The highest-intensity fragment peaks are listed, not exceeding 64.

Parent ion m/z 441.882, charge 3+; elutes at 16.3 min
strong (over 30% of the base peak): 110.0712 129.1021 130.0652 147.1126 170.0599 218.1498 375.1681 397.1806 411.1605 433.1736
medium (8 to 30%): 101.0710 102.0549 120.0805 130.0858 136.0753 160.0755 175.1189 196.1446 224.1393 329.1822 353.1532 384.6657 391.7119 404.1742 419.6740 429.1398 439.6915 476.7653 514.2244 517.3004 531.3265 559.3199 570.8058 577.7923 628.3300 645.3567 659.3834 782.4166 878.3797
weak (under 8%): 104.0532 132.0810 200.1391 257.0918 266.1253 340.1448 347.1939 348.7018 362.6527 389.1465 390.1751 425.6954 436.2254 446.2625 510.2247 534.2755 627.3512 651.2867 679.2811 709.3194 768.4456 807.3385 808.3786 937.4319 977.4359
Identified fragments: nothing assigned
First choice: unknown

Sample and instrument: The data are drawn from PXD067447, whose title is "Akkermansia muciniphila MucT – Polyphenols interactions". The sample material stems from Akkermansia muciniphila ATCC BAA-835. The proteins underwent trypsin digestion. These are HCD spectra acquired on Orbitrap Exploris 480.